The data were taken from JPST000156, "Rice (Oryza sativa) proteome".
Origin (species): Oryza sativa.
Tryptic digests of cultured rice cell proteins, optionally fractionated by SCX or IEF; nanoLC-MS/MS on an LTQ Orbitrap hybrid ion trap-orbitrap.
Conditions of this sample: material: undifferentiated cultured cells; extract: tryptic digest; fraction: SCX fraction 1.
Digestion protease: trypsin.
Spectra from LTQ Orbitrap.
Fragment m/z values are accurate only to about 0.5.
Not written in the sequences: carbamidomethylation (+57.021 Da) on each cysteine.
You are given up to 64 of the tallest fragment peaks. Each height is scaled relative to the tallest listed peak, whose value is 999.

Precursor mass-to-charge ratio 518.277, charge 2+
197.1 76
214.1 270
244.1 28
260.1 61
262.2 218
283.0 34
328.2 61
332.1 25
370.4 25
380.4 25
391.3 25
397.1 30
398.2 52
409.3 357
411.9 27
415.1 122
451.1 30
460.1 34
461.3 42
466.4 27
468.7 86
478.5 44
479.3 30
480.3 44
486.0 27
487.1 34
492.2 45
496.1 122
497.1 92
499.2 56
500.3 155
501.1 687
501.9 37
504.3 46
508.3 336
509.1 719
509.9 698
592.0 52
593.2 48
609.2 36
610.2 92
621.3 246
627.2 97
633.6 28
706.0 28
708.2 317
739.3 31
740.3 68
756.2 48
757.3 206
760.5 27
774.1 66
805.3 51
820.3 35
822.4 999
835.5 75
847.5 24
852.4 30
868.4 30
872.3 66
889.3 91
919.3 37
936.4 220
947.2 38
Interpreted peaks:
mz,ion
262.2,y2
409.3,y3
621.3,y5
708.2,y6
822.4,y7
936.4,y8
468.7,y8^2
214.1,b2
328.2,b3
415.1,b4
627.2,b6
889.3,b8
244.1,y2-18
504.3,y4-18
805.3,y7-17
919.3,y8-17
197.1,b2-17
397.1,b4-18
496.1,b5-18
609.2,b6-18
610.2,b6-17
757.3,b7-17
872.3,b8-17
509.1,precursor-18^2
Likeliest peptide: VNNSVLFDK 99%
Elemental formula: C46H74N12O15 | Theoretical neutral mass: 1034.5397 Da | Explained intensity: 58% | Bond coverage: 7 of 8 | Observed mass: 1034.539 Da